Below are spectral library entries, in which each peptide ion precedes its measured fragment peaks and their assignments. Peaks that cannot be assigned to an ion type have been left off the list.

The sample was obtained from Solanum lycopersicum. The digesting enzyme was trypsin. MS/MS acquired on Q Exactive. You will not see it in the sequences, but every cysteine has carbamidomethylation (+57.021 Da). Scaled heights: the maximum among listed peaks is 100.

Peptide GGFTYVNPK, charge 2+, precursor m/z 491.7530
115.050 3 b2
120.081 100 immonium F
129.103 12 y1-18
130.086 8 y1-17
136.076 10 immonium Y
147.113 8 y1
214.119 2 internal VN
221.128 5 internal FT-28
226.155 6 y2-18
231.114 1 internal FT-18
235.145 1 internal YV-28
237.122 6 internal TY-28
244.166 34 y2
247.108 3 internal TY-18
249.123 5 internal FT
262.119 4 b3
263.139 3 internal YV
265.119 7 internal TY
288.134 1 internal GFT-18
306.146 1 internal GFT
341.183 8 y3-17
345.156 4 b4-18
358.209 15 y3
363.168 3 b4
364.187 3 internal TYV
377.183 3 internal YVN
425.726 2 y7-18^2
454.238 1 y8-18^2
457.277 12 y4
620.340 17 y5
721.388 20 y6
Conf.: 0.99

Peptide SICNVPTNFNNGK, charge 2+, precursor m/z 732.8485
129.103 1 y1-18
133.043 21 immonium C(cam)
147.113 2 y1
173.128 35 a2
186.124 2 y2-18
201.123 19 b2
204.134 2 y2
247.086 2 internal CN-28
262.120 1 internal NF
275.081 39 internal CN
313.151 2 internal PTN
318.177 4 y3
361.153 10 b3
374.150 17 internal CNV
415.197 4 y4-17
432.220 13 y4
446.221 3 y8^2
475.198 8 b4
546.271 4 a5
557.240 6 b5-17
562.267 1 y5-17
574.264 14 b5
579.289 8 y5
676.305 4 y6-17
688.306 4 internal PTNFNN
693.330 5 y6
794.379 6 y7
873.424 6 y8-18
874.406 21 y8-17
891.432 100 y8
990.508 7 y9
1104.541 6 y10
1264.577 5 y11
Conf.: 0.99

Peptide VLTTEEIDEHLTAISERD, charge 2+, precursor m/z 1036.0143
185.164 31 a2
213.160 72 b2
290.144 18 y2
397.240 15 b4-18
461.190 22 internal TTEE
506.222 80 y4
619.310 23 y5
690.342 58 y6
791.385 92 y7
904.472 52 y8
929.940 63 y16^2
1027.503 31 precursor-17^2
1041.535 50 y9
1170.568 96 y10
1285.602 100 y11
1398.686 88 y12
1527.731 80 y13
1858.847 30 y16
Conf.: 0.99

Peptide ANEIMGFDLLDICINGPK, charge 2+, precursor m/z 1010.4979
120.081 7 immonium F
186.088 39 b2
244.092 7 internal NE
301.187 8 y3
315.130 100 b3
415.229 27 y4
428.214 14 b4
688.347 28 y6
801.428 26 y7
916.454 27 y8
1029.536 25 y9
1142.633 11 y10
1257.651 13 y11
Conf.: 0.99

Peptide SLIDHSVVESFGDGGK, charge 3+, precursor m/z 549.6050
110.072 19 immonium H
120.081 61 immonium F
129.103 23 y1-18
147.112 10 y1
173.129 100 a2
201.124 92 b2
204.134 8 y2
207.112 10 internal SF-28
225.097 10 internal HS
235.108 6 internal SF
253.093 14 internal DH
261.156 46 y3
366.177 11 internal IDH
376.182 9 y4
433.204 47 y5
453.208 8 internal IDHS
566.292 9 b5
580.272 26 y6
600.784 10 y12-18^2
609.790 8 y12^2
635.313 13 b6-18
653.326 19 b6
667.305 48 y7
734.388 24 b7-18
752.394 21 b7
778.338 14 y8-18
796.347 30 y8
851.456 13 b8
895.417 16 y9
1081.521 14 y11
Conf.: 0.99